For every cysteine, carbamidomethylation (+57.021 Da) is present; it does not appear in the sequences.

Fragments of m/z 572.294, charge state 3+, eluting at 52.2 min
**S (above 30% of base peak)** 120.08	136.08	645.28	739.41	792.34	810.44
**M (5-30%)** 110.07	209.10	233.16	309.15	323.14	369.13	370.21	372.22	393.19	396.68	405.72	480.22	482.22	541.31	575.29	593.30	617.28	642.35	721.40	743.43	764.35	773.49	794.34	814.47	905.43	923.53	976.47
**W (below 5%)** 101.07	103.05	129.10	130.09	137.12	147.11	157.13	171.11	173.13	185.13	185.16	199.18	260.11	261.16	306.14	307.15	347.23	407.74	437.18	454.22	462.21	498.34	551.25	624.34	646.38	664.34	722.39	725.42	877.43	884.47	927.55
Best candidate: HACLYFIAPTGHSLK - secure, 99%
Chemical formula: C79H119N21O20S | From protein: Septin-11 (SEPTIN11, Q9NVA2) | Location: 148-162 | Species: Homo sapiens | Measured neutral mass: 1713.860 Da | Order not fixed by the main ion series: H1-A2, G11-H12, S13-L14
Peak assignments: {"110.07": "imm(H)", "120.08": "imm(F)", "129.10": "y1-H2O", "130.09": "y1-NH3", "136.08": "imm(Y)", "147.11": "y1", "157.13": "int. IA-CO", "185.13": "int. IA", "209.10": "b2", "233.16": "int. FI-CO", "261.16": "int. FI", "323.14": "b5++", "347.23": "y3", "369.13": "b3", "370.21": "y7++", "393.19": "int. PTGH", "396.68": "b6++", "405.72": "y8++", "437.18": "int. CLY", "454.22": "a4", "480.22": "int. PTGHS", "482.22": "b4", "541.31": "y5", "593.30": "int. PTGHSL", "617.28": "a5", "624.34": "y6-H2O", "642.35": "y6", "645.28": "b5", "721.40": "y7-H2O", "739.41": "y7", "764.35": "a6", "792.34": "b6", "810.44": "y8", "877.43": "a7", "905.43": "b7", "923.53": "y9", "976.47": "b8"}

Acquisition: The specimen is from Homo sapiens. Sample details: extract: whole proteome; method: triplex SILAC (light/medium/heavy), basic reversed-phase fractionation, Q Exactive; silac mix: light lenalidomide 1 uM, medium lenalidomide 10 uM, heavy DMSO; fraction: 20. Fragmentation was carried out by HCD.